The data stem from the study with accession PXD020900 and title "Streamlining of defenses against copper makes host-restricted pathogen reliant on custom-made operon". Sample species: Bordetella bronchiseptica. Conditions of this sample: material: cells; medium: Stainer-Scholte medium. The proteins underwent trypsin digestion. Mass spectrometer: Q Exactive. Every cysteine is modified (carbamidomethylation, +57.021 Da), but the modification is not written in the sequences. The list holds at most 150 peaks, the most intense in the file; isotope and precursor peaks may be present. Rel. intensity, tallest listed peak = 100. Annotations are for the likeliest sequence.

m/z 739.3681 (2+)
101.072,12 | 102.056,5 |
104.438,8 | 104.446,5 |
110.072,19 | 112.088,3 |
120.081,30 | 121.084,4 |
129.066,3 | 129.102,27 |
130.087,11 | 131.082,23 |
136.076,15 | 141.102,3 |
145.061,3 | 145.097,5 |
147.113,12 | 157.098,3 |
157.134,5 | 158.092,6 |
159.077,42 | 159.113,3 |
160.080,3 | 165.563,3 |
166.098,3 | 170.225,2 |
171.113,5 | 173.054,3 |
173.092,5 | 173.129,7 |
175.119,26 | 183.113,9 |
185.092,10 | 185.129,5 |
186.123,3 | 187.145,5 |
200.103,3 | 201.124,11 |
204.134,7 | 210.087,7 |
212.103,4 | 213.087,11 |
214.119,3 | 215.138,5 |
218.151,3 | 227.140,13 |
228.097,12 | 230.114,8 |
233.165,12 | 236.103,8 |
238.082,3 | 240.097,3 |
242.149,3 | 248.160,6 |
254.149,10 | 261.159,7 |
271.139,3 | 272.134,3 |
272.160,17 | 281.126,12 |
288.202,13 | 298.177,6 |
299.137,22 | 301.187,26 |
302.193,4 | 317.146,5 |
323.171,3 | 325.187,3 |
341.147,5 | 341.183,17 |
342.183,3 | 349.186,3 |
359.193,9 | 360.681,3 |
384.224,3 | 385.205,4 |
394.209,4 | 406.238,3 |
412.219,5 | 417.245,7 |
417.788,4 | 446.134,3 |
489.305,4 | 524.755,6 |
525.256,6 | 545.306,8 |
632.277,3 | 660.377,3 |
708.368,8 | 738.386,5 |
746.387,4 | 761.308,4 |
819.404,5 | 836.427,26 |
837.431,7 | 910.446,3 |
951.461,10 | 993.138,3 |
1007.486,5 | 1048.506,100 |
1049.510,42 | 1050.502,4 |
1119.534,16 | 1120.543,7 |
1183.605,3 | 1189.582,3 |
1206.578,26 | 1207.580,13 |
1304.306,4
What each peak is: 175.119 = y(1) +R; 288.202 = y(2) +I; 417.245 = y(3) +E; 545.306 = y(4) +Q; 708.368 = y(5) +Y; 836.427 = y(6) +Q; 951.461 = y(7) +D; 1048.506 = y(8) +P; 524.755 = y(8)++; 1119.534 = y(9) +A; 1206.578 = y(10) +S; 159.077 = b(2) +SA; 272.160 = b(3) +L; 359.193 = b(4) +S; 158.092 = y(1)-NH3; 819.404 = y(6)-NH3; 254.149 = b(3)-H2O; 341.183 = b(4)-H2O; 412.219 = b(5)-H2O; 131.082 = a(2); 157.134 = internal AL-CO; 173.129 = internal LS-CO; 183.113 = internal LS-H2O; 185.092 = internal PD-CO; 185.129 = internal AL; 201.124 = internal LS; 213.087 = internal PD; 341.147 = internal PDQ; 761.308 = internal PDQYQE; 101.072 = imm. Q; 102.056 = imm. E; 112.088 = imm. R-NH3; 136.076 = imm. Y; 160.080 = b(2) M+1; 342.183 = b(4)-H2O M+1; 525.256 = y(8)++ M+1; 837.431 = y(6) M+1; 1049.510 = y(8) M+1; 1120.543 = y(9) M+1; 1207.580 = y(10) M+1
Peptide call: SALSAPDQYQEIR (99%)
Elemental formula: C63H100N18O23; Cleavages seen: 11 of 12; Protein match: Acyl-CoA dehydrogenase (L490_0365, A0ABR4R778); Taxon: Bordetella bronchiseptica; Observed mass: 1476.722 Da; Stretches of unproven order: S1-A2